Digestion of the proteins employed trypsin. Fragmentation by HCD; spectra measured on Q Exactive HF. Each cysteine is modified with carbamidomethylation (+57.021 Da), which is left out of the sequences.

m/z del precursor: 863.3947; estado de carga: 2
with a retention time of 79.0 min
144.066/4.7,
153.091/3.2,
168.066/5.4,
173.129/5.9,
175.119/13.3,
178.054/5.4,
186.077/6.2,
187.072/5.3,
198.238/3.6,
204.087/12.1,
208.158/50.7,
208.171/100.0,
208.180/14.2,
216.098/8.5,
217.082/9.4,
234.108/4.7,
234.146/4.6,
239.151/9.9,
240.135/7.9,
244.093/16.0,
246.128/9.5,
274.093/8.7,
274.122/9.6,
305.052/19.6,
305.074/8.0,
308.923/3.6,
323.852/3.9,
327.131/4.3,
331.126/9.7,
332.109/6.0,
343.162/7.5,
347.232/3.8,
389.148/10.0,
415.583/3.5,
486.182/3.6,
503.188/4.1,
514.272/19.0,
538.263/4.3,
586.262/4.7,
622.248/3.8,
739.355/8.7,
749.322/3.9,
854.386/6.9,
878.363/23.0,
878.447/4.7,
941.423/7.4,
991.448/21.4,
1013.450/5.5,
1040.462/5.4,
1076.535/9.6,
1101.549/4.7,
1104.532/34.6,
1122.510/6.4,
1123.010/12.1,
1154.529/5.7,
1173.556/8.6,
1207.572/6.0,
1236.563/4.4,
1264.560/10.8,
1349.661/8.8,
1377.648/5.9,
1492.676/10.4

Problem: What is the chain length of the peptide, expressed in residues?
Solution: 14 residues.

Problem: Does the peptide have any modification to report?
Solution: No, none.

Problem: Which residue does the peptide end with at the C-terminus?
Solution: Threonine (T)

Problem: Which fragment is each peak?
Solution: 234.108 y(2)+ +NT, 622.248 y(5)+ +CLD, 187.072 b(2)+ +AD, 586.262 b(5)+ +RDQ, 749.322 b(6)+ +Y, 878.363 b(7)+ +E, 991.448 b(8)+ +L, 1104.532 b(9)+ +L, 1264.560 b(10)+ +C, 1377.648 b(11)+ +L, 1492.676 b(12)+ +D, 216.098 y(2)-H2O+, 217.082 y(2)-NH3+, 331.126 y(3)-H2O+, 332.109 y(3)-NH3+, 1122.510 y(9)-H2O+, 1076.535 a(9)+, 1236.563 a(10)+, 1349.661 a(11)+, 854.386 p-H2O++, 343.162 int LDN, 389.148 int CLD

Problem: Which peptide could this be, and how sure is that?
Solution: ADRDQYELLCLDNT
Confidence: firm
Other candidates: none

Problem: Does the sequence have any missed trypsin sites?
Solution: Missed cleavages: 1; C-terminal to R3.

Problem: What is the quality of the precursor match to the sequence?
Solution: The m/z calculates to 863.3911, so the error is +4.2 ppm.

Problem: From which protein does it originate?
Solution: Serotransferrin (Tf, Q921I1), residues 237 to 250.